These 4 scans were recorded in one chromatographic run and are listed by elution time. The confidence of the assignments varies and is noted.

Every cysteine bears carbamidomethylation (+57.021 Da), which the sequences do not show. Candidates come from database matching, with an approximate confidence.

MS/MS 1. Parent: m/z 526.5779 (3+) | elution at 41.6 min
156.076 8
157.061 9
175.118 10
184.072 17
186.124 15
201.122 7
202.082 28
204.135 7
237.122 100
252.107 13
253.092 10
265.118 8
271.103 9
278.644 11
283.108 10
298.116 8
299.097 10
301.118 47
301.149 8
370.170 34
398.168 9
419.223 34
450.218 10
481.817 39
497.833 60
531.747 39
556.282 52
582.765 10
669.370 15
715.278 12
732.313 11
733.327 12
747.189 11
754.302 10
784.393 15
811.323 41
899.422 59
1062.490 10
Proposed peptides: no reliable match

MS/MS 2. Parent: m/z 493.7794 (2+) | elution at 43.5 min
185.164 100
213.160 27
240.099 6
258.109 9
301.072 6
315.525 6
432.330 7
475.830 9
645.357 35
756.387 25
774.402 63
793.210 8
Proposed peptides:
1) IVEELVER 0.75
Peak identities: [(185.164, "a2"), (774.402, "y6"), (645.357, "y5"), (213.160, "b2"), (756.387, "y6-H2O")]

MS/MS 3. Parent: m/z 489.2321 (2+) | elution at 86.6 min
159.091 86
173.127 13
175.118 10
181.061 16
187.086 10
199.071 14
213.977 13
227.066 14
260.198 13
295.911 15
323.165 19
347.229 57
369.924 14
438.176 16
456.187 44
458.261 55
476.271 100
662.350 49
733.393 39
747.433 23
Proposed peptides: none found

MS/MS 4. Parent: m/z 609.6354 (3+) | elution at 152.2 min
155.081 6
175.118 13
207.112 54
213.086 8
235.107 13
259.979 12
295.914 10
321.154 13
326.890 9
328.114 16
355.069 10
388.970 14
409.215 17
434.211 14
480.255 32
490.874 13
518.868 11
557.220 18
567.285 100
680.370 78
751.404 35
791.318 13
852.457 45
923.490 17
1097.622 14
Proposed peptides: unassigned

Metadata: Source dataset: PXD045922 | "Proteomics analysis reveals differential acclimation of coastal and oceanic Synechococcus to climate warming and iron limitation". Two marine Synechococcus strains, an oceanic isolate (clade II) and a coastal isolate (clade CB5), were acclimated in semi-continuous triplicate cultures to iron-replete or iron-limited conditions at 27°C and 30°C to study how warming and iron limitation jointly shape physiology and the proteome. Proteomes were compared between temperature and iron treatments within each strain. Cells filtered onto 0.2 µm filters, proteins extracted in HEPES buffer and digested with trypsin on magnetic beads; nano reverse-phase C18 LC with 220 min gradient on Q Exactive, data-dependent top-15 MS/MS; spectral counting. Experimental condition: organism: Synechococcus sp; material: cells; medium: Aquil synthetic seawater. The protease used was trypsin. Instrument | Q Exactive.